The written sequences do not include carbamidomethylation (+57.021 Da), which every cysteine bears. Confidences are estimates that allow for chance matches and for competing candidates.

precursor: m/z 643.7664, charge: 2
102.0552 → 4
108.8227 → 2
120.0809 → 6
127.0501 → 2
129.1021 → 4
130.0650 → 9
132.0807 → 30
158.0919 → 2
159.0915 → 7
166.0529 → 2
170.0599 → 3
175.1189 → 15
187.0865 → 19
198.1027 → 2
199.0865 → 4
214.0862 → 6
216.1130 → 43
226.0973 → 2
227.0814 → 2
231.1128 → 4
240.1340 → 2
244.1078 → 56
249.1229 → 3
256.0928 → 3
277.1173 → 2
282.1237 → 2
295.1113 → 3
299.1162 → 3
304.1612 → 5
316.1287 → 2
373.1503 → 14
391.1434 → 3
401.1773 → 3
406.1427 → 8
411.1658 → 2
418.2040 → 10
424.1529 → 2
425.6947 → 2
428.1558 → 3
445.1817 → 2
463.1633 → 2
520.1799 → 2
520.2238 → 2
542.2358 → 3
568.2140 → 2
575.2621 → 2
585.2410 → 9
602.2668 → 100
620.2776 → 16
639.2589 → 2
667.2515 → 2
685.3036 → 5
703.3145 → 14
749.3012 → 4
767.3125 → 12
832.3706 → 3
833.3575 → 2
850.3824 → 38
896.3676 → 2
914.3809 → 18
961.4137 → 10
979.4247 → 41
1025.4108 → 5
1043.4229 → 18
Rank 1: GWEFM(ox)W(ox)NER
Match confidence: strong
Not ruled out: nothing close
Mods: oxidation on M5 and oxidation on W6; Chemical formula: C58H75N15O17S; Share of listed intensity explained: 76%; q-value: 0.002; Precursor neutral mass: 1285.518 Da
Fragment ions: 175.1189 [y1+], 304.1612 [y2+], 418.2040 [y3+], 620.2776 [y4+], 767.3125 [y5+], 914.3809 [y6+], 1043.4229 [y7+], 244.1078 [b2+], 373.1503 [b3+], 520.2238 [b4+], 667.2515 [b5+], 158.0919 [y1-NH3+], 401.1773 [y3-NH3+], 602.2668 [y4-H2O+], 703.3145 [y5-CH4SO+], 749.3012 [y5-H2O+], 850.3824 [y6-CH4SO+], 896.3676 [y6-H2O+], 979.4247 [y7-CH4SO+], 1025.4108 [y7-H2O+], 226.0973 [b2-H2O+], 216.1130 [a2+], 639.2589 [a5+], 249.1229 [int EF-CO], 277.1173 [int EF], 295.1113 [int FM(ox)], 316.1287 [int WE], 406.1427 [int EFM(ox)-H2O], 424.1529 [int EFM(ox)], 102.0552 [imm(E)], 120.0809 [imm(F)], 159.0915 [imm(W)]

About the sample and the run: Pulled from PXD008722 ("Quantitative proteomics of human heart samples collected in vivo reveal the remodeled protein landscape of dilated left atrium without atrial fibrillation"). The sample was prepared from Homo sapiens. Sample details: material: right atrium biopsy; clinical group: mitral valve regurgitation; fraction: 2. Enzyme: trypsin. Fragmentation: HCD; instrument: Q Exactive.